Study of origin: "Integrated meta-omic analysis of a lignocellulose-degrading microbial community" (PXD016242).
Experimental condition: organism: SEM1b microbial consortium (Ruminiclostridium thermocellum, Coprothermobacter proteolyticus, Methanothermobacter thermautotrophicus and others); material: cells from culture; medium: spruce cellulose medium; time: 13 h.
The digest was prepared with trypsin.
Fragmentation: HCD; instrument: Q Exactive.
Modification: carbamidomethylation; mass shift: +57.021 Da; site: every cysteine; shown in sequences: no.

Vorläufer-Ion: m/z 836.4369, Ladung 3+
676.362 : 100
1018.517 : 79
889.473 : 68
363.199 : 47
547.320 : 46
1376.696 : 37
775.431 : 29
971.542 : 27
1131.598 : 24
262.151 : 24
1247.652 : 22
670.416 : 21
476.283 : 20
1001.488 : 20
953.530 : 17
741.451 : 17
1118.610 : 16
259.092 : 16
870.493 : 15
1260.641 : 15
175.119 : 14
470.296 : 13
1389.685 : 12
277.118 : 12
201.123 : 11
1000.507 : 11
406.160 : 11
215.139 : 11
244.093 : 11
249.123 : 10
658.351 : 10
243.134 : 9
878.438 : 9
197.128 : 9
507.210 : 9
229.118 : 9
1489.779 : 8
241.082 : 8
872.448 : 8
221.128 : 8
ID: KEVLSLAETFEEIENVEAITSR, 99%
Modifications: none
Elemental formula: C109H179N27O40
Explained intensity: 99%
Bond coverage: 17 of 21
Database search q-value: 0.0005
From protein: Ion-translocating oxidoreductase complex subunit G (rnfG, A3DI55)
Residues: 46-67
Annotation:
- y1, 175.12
- internal-IT-H2O, 197.13
- internal-LS, 201.12
- internal-IT, 215.14
- internal-TF-CO, 221.13
- internal-EV, 229.12
- internal-EE-H2O, 241.08
- internal-EI, 243.13
- internal-EN, 244.09
- internal-TF, 249.12
- internal-EE, 259.09
- y2, 262.15
- internal-FE, 277.12
- y3, 363.20
- internal-FEE, 406.16
- b4, 470.30
- y4, 476.28
- internal-ETFE, 507.21
- y5, 547.32
- y6-H2O, 658.35
- b6, 670.42
- y6, 676.36
- b7, 741.45
- y7, 775.43
- b8, 870.49
- y8-NH3, 872.45
- y8, 889.47
- b9-H2O, 953.53
- b9, 971.54
- y9-H2O, 1000.51
- y9-NH3, 1001.49
- y9, 1018.52
- b10, 1118.61
- y10, 1131.60
- b11, 1247.65
- y11, 1260.64
- b12, 1376.70
- y12, 1389.69
- b13, 1489.78